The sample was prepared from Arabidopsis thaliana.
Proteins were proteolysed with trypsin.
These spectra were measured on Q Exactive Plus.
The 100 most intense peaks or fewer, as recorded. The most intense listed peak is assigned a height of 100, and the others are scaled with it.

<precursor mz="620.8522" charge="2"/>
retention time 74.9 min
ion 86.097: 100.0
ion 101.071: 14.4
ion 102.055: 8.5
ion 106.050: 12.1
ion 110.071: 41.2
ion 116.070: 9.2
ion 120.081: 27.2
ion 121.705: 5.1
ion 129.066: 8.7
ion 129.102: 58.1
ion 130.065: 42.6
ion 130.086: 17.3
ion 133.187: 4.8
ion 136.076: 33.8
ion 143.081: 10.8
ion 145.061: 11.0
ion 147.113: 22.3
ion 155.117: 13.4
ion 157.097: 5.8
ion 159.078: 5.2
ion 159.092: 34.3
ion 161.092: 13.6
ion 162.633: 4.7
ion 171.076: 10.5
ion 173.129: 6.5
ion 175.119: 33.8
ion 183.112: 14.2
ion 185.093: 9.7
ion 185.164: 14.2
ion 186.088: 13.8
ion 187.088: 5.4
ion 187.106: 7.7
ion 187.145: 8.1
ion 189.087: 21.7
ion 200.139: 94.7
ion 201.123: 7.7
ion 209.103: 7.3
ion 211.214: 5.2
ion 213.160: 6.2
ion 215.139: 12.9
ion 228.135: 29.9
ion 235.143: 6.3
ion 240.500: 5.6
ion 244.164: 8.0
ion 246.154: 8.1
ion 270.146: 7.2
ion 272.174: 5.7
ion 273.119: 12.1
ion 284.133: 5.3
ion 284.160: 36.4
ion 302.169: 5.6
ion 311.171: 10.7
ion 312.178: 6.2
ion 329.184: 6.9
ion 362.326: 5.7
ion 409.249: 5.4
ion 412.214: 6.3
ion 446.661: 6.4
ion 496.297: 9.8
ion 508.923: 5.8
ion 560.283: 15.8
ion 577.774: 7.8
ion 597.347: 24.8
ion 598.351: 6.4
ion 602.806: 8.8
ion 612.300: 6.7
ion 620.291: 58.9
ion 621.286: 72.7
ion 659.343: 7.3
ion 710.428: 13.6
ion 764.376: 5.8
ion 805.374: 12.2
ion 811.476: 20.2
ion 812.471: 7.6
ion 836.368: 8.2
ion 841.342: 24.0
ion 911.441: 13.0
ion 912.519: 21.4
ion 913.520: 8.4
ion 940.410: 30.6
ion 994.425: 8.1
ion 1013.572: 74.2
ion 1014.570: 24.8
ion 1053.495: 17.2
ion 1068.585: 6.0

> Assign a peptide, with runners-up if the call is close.
NITTTITALHR
Confidence in the match: almost certain

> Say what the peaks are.
86.097 [immonium L/I] | 110.071 [immonium H] | 175.119 [y1] | 200.139 [a2] | 228.135 [b2] | 311.171 [b3-H2O] | 329.184 [b3] | 412.214 [b4-H2O] | 496.297 [y4] | 597.347 [y5] | 598.351 [y5 M+1] | 710.428 [y6] | 811.476 [y7] | 912.519 [y8] | 913.520 [y8 M+1] | 1013.572 [y9] | 1014.570 [y9 M+1]

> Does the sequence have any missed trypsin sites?
No missed sites.

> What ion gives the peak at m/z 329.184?
m/z 329.184 corresponds to b3, i.e. the first 3 residues (NIT), charge 1+.

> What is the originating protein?
Vacuolar protein sorting-associated protein 53 A (VPS53, Q0WQF4), residues 103 to 113 (other genes whose proteins hold it: 3).